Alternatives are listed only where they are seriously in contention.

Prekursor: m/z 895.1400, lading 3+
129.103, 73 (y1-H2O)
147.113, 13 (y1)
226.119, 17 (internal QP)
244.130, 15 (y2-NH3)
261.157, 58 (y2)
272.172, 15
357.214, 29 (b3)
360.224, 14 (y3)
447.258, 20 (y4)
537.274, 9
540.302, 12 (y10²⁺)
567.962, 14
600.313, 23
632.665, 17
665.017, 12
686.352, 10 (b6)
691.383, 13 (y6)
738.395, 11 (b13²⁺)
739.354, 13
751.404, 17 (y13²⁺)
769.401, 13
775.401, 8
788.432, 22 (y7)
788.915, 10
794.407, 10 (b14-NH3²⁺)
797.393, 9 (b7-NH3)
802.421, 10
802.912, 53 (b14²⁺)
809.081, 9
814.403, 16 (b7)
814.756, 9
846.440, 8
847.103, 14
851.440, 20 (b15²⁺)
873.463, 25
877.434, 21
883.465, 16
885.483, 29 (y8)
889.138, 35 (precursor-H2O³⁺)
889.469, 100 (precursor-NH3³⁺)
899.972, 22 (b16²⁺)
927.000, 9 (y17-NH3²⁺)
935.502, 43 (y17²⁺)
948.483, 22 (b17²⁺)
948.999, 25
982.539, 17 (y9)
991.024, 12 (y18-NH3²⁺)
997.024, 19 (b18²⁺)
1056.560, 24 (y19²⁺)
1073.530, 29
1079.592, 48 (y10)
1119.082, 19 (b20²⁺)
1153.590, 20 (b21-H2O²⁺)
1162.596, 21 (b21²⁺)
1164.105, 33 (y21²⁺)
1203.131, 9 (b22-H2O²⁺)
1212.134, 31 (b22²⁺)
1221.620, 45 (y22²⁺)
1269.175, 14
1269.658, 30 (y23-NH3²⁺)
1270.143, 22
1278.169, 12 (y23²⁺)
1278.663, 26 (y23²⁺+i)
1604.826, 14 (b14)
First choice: KIN[Deamidated]SQNQPTGIHREPPPPPFSVNK - almost certain, 98%
Theoretical neutral mass: 2682.3878 Da; Share of listed intensity explained: 76%; Protein match: Inositol polyphosphate 5-phosphatase OCRL (OCRL, Q01968); Location: 163-186; Organism: Homo sapiens; Order taken from the database: S4-Q5, P8-I11, H12-R13, P19-F20

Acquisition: The sample analysed here came from Homo sapiens. Protein digestion was performed with trypsin. Fragmentation technique: HCD.